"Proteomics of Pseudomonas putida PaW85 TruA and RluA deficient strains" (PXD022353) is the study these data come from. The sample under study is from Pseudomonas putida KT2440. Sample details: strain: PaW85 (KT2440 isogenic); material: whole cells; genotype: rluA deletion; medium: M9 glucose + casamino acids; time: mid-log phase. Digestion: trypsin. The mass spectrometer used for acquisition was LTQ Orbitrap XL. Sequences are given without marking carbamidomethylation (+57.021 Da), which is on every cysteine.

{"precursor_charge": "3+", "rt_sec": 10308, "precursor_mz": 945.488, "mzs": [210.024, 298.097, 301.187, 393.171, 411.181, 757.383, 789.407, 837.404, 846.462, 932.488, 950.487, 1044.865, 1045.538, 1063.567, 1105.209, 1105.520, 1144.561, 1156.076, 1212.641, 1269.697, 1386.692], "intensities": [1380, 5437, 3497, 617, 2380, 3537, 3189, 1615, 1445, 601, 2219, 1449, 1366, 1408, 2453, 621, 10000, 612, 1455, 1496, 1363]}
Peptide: HCIIGANALIAEGKEIPDGSLVMGSPGK
Match probability: 90%
PTMs: only the fixed ones
Chemical formula: C122H204N34O39S2
Intensity explained: 73%
Cleavages seen: 10 of 27
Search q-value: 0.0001
Protein match: Gamma carbonic anhydrase family protein (PP_1454, Q88MW4)
Location: 111-138
Protein's organism: Pseudomonas putida
Residues whose order the peaks leave open: H1-C2, I4-A8, A11-K14, P17-D18, G19-S25, P26-K28
Assigned peaks: [(298.097, "b2+"), (301.187, "y3+"), (393.171, "b3-H2O+"), (411.181, "b3+"), (789.407, "b15++"), (837.404, "b8+"), (846.462, "y26+++"), (932.488, "y10+"), (950.487, "b9+"), (1063.567, "b10+"), (1144.561, "y12+"), (1212.641, "y25++"), (1386.692, "y14+")]